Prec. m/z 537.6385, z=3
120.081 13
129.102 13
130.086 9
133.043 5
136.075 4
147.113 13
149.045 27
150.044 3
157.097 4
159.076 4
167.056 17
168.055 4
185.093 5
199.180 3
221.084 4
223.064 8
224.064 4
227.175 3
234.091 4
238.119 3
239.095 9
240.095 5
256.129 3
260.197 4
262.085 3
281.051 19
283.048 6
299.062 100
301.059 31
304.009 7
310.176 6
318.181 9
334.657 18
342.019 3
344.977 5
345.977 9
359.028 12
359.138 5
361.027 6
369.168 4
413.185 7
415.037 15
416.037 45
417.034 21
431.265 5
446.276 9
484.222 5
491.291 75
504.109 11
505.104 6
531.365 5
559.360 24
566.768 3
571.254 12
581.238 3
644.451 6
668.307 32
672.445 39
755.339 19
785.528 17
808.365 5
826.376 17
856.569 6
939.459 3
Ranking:
1) KGFLLLLASPSACYK, probability 99%
Calculated monoisotopic mass: 1609.8902 Da
Mass error: +2.2 ppm
Matched intensity: 39%
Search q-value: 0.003
Precursor neutral mass: 1609.894 Da
Assigned peaks: 120.081 (imm F), 129.102 (y(1)-H2O), 130.086 (y(1)-NH3), 136.075 (imm Y), 147.113 (y(1)), 238.119 (ASP-H2O internal), 256.129 (ASP internal), 262.085 (SAC internal), 310.176 (y(2)), 318.181 (GFL internal), 334.657 (y(6)²⁺), 359.138 (PSAC internal), 369.168 (y(7)-H2O²⁺), 413.185 (y(3)), 431.265 (GFLL internal), 446.276 (b(4)), 484.222 (y(4)), 531.365 (a(5)), 559.360 (b(5)), 571.254 (y(5)), 644.451 (a(6)), 668.307 (y(6)), 672.445 (b(6)), 755.339 (y(7)), 785.528 (b(7)), 808.365 (y(8)-H2O), 826.376 (y(8)), 856.569 (b(8)), 939.459 (y(9))

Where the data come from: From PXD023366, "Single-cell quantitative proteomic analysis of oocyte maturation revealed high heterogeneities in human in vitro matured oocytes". The origin of the sample is Homo sapiens. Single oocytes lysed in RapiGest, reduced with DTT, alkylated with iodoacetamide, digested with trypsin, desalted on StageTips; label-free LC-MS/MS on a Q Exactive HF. Sample details: material: oocyte (single cell); time: germinal vesicle stage; treatment: none (immature). Proteins were cut into peptides with trypsin. Fragmentation: HCD; instrument: Q Exactive HF.